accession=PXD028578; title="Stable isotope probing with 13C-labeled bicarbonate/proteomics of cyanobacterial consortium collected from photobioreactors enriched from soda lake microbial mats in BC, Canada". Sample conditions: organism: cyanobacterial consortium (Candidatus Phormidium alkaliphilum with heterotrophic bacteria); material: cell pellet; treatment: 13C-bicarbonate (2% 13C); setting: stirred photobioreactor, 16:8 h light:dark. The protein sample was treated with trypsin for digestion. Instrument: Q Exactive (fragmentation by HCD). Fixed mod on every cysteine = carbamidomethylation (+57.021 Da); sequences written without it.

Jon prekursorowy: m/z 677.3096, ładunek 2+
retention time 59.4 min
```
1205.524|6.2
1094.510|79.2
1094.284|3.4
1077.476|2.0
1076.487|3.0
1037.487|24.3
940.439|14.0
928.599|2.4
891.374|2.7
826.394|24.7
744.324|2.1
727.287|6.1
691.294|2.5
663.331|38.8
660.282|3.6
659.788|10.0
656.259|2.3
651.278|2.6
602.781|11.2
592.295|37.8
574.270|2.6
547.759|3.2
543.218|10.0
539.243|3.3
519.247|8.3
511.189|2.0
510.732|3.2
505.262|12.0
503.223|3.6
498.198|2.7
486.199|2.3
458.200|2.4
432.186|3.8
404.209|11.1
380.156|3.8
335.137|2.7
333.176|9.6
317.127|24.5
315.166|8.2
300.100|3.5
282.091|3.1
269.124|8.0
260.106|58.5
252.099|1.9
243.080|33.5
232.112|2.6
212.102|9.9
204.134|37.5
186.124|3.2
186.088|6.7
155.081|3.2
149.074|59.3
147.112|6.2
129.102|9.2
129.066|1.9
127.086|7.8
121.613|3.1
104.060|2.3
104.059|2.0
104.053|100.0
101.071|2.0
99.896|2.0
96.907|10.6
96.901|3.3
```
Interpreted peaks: {"imm M": 104.053, "y11": 1094.510, "b2": 260.106, "y7": 663.331, "y6": 592.295, "y2": 204.134, "b2-NH3": 243.080, "y8": 826.394, "b3": 317.127, "y10": 1037.487, "y9": 940.439, "y5": 505.262, "y12-H2O^2": 602.781, "y4": 404.209, "int(PN)": 212.102, "y3": 333.176, "y1-H2O": 129.102, "y10^2": 519.247, "y3-H2O": 315.166, "int(GPN)": 269.124, "int(GP-CO)": 127.086, "int(QG)": 186.088, "y1": 147.112, "int(GPNY)": 432.186, "b3-NH3": 300.100, "y11-NH3^2": 539.243, "y11^2": 547.759, "int(GP)": 155.081, "y2-H2O": 186.124, "y10-NH3^2": 510.732, "a2": 232.112, "b6": 691.294, "y11-NH3": 1077.476, "imm Q": 101.071}
Call: MQGPNYASTAEGK
Conf.: 0.99
Competing matches: none
Molecular formula: C56H88N16O21S | Monoisotopic mass: 1352.6031 Da | Matched intensity: 79% | Backbone bonds with an ion: 11 of 12 | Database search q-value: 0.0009 | Observed mass: 1352.605 Da | Order not shown by the fragments: M1-Q2